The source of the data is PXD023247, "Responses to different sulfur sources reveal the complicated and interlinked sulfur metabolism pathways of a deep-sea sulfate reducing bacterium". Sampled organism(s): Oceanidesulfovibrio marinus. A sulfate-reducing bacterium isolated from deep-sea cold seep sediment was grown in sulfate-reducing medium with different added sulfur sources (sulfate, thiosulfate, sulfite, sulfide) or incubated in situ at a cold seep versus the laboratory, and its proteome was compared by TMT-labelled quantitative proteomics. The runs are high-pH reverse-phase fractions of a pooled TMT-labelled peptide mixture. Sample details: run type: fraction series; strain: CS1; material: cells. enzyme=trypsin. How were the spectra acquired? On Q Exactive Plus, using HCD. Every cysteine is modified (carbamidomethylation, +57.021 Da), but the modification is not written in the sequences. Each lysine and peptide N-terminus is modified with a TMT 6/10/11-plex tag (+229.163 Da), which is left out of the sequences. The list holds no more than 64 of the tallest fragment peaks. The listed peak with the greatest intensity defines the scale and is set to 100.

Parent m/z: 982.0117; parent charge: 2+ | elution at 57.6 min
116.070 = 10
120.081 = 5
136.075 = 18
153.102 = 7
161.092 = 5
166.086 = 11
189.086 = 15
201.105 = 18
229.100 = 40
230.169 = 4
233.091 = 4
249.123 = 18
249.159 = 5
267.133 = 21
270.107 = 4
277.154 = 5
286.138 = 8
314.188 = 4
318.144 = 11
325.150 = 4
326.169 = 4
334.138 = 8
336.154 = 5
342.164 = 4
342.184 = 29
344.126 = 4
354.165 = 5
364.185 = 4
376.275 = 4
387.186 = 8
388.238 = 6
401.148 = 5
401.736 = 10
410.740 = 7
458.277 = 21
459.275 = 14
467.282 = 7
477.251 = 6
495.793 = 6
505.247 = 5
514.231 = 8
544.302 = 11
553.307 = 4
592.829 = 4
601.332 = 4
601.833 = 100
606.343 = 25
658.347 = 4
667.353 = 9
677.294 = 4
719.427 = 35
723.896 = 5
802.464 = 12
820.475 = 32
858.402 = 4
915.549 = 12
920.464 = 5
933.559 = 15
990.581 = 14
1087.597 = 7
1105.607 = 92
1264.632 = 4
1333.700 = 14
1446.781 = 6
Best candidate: SAAFLTLGDPMLYSTF (99%)
PTMs: only the fixed ones
Calculated mass: 1962.0011 Da
Precursor error: +3.9 ppm
Taxon: Oceanidesulfovibrio marinus
Ion assignments: 120.081 Imm-F | 136.075 Imm-Y | 161.092 int(ST-CO) | 166.086 y1 | 189.086 int(ST) | 201.105 int(PM-CO) | 229.100 int(PM) | 230.169 cleaved tag | 249.123 y2-H2O | 249.159 int(LY-CO) | 267.133 y2 | 270.107 int(GDP) | 277.154 int(LY) | 286.138 int(LGD) | 336.154 y3-H2O | 342.184 int(PML) | 344.126 int(DPM) | 354.165 y3 | 364.185 int(LYS) | 387.186 int(TLGD) | 388.238 b2 | 401.148 int(GDPM) | 459.275 b3 | 505.247 int(PMLY) | 606.343 b4 | 719.427 b5 | 802.464 b6-H2O | 820.475 b6 | 858.402 y7 | 915.549 b7-H2O | 933.559 b7 | 990.581 b8 | 1087.597 b9-H2O | 1105.607 b9 | 1333.700 b11 | 1446.781 b12